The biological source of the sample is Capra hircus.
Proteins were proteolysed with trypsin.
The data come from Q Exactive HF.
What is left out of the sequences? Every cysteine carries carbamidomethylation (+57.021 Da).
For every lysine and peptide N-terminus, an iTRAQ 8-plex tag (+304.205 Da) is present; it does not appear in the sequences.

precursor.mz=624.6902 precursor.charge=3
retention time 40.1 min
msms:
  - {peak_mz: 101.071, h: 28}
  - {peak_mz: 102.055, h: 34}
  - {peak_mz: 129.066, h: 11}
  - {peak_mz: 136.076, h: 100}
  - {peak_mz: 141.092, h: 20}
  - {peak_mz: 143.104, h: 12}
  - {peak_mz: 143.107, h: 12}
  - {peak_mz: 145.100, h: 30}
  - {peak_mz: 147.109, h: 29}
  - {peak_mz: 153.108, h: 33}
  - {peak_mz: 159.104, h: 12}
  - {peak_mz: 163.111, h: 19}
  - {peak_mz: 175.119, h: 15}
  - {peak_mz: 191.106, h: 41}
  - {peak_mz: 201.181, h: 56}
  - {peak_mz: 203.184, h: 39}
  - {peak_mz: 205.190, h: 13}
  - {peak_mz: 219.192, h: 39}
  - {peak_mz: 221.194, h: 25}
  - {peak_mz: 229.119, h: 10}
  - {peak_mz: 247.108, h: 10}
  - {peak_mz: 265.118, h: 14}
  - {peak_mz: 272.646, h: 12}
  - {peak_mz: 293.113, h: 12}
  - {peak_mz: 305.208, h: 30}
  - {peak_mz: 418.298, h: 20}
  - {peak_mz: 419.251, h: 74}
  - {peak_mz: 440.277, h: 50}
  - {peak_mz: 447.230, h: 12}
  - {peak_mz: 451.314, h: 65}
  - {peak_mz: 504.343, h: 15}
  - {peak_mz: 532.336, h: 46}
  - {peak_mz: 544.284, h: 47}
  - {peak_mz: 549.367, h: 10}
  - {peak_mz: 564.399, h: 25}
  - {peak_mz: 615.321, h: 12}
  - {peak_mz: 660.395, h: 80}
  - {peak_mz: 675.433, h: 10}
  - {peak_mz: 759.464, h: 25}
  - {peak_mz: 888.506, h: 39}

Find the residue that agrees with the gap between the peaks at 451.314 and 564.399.
Difference 113.085, in line with leucine or isoleucine (L/I) (residue mass 113.084).

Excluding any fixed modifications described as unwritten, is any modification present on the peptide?
Negative.

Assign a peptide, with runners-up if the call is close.
  NLQVEYEQLK (99%)

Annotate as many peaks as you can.
- Q immonium, 101.071
- E immonium, 102.055
- Y immonium, 136.076
- internal VE, 229.119
- internal EY-CO, 265.118
- internal EY, 293.113
- intact tag, 305.208
- b1, 419.251
- y1, 451.314
- a2, 504.343
- b2, 532.336
- y2, 564.399
- b3, 660.395
- y3-NH3, 675.433
- b4, 759.464
- b5, 888.506

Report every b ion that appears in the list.
b1, b2, b3, b4 and b5.

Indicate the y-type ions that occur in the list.
y1 and y2.